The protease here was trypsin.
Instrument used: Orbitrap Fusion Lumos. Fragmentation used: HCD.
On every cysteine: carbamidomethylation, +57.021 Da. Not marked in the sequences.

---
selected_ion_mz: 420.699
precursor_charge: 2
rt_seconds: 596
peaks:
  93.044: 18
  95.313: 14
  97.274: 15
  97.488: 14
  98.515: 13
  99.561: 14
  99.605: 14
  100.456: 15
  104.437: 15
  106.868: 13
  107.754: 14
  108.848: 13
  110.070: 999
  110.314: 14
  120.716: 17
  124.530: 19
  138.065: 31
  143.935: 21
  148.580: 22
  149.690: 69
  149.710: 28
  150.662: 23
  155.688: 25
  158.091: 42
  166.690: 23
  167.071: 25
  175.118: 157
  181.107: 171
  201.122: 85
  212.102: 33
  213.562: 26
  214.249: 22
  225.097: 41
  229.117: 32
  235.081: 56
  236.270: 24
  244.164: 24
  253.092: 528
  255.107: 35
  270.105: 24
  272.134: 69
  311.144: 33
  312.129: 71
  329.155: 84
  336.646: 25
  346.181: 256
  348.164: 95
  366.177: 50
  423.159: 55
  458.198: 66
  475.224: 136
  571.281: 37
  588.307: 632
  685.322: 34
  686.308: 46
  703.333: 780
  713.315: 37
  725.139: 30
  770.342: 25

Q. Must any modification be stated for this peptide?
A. No, nothing to report.

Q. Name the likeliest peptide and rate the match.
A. HDIEGNR (very strong)

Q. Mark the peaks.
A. y1+ = 175.118, y3+ = 346.181, y4+ = 475.224, y5+ = 588.307, y6+ = 703.333, b2+ = 253.092, b3+ = 366.177, y1-NH3+ = 158.091, y2-NH3+ = 272.134, y3-NH3+ = 329.155, y4-NH3+ = 458.198, y5-NH3+ = 571.281, y6-H2O+ = 685.322, y6-NH3+ = 686.308, b2-H2O+ = 235.081, b3-H2O+ = 348.164, a2+ = 225.097, DI-CO internal = 201.122, DI internal = 229.117, H immonium = 110.070

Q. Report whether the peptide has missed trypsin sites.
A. No missed sites.